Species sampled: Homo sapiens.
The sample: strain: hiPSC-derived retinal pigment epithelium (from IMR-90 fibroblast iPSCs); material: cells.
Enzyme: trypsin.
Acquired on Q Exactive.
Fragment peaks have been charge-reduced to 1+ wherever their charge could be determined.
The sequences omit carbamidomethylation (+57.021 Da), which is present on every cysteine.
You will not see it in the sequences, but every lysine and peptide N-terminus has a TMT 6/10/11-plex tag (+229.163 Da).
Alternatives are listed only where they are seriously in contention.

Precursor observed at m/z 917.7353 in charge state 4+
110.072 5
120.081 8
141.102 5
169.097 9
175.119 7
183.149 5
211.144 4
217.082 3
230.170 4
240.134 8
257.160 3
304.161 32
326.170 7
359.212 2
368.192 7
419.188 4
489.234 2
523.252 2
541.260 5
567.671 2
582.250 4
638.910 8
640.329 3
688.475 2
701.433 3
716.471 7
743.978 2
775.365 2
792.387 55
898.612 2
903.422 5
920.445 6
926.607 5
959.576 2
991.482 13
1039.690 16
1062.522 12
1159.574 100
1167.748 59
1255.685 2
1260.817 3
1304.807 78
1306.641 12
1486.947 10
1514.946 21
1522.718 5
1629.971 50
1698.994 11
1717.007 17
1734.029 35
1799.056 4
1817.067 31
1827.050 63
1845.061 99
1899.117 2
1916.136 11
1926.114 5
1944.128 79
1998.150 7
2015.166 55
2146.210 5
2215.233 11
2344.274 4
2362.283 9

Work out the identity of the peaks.
175.119 → y1 +R
304.161 → y2 +E
419.188 → y3 +D
582.250 → y4 +Y
792.387 → y6 +PL
920.445 → y7 +Q
991.482 → y8 +A
1062.522 → y9 +A
1159.574 → y10 +P
1306.641 → y11 +F
1522.718 → y13 +SE
359.212 → b1 +E
716.471 → b2 +K
926.607 → b4 +PL
1039.690 → b5 +I
1167.748 → b6 +Q
1304.807 → b7 +H
701.433 → b8++ +P
1514.946 → b9 +I
1629.971 → b10 +D
1717.007 → b11 +S
1845.061 → b12 +Q
1944.128 → b13 +V
2015.166 → b14 +A
2146.210 → b15 +M
2362.283 → b17 +SE
775.365 → y6-NH3
903.422 → y7-NH3
523.252 → y9-NH3++
1698.994 → b11-H2O
1827.050 → b12-H2O
1926.114 → b13-H2O
1998.150 → b14-NH3
2215.233 → b16-H2O
2344.274 → b17-H2O
688.475 → a2
898.612 → a4
1486.947 → a9
1817.067 → a12
1916.136 → a13
141.102 → int. PA-CO
169.097 → int. PA
183.149 → int. PL-CO
211.144 → int. PL
217.082 → int. SE
240.134 → int. PAA
326.170 → int. PID
368.192 → int. PAAQ
489.234 → int. PLYD
541.260 → int. PIDSQ
640.329 → int. PIDSQV
110.072 → imm(H)
120.081 → imm(F)
230.170 → cleaved tag

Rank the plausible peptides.
1. EKPLIQHPIDSQVAMSEFPAAQPLYDER - confident

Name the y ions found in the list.
y1, y2, y3, y4, y6, y7, y8, y9, y10, y11 and y13.

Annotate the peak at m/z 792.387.
For m/z 792.387, the assignment is y6: the last 6 residues (PLYDER), charge 1+.

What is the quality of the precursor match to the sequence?
The calculated value is m/z 917.7353, and the resulting error is 0.0 ppm.